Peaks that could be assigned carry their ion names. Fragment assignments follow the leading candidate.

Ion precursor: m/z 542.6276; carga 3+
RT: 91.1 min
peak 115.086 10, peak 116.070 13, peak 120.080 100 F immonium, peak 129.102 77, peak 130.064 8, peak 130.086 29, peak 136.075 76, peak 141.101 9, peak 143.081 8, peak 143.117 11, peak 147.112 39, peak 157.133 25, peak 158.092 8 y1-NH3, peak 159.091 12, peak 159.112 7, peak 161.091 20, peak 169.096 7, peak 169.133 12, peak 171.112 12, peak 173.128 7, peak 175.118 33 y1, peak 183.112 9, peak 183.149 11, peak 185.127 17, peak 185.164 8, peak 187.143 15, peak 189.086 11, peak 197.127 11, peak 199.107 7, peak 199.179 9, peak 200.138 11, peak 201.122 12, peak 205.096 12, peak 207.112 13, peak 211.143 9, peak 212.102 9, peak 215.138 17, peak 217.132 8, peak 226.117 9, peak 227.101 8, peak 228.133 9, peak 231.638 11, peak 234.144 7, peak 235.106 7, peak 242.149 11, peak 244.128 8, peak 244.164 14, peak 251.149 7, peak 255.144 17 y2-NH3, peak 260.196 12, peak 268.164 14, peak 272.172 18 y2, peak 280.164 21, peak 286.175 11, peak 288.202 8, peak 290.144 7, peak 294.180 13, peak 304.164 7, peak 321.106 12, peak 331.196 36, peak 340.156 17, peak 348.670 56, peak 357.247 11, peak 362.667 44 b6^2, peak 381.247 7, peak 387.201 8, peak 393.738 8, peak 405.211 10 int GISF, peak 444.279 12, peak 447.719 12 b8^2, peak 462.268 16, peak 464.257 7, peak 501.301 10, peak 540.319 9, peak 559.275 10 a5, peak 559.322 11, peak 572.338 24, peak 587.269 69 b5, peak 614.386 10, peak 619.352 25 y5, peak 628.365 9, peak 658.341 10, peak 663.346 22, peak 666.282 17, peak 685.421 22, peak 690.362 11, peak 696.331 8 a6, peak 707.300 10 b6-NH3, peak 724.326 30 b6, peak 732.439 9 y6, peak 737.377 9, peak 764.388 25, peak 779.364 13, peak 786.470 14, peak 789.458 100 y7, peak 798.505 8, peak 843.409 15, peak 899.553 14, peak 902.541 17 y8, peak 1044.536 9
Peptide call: RMANNHIGISFIPR, very strong, 99%
Elemental formula: C71H116N24O18S
Precursor error: -0.6 ppm
Share of listed intensity explained: 30%
Backbone bonds with an ion: 7 of 13
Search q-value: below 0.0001
Precursor neutral mass: 1624.861 Da

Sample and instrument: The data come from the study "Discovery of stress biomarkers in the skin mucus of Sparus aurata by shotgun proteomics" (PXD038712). Sample: Sparus aurata. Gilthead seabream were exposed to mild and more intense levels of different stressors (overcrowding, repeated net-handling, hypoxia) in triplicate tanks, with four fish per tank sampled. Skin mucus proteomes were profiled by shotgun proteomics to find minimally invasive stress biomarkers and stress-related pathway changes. Sample conditions: material: skin mucus; treatment: hypoxia. The digesting enzyme was trypsin. Mass spectrometer: Q Exactive.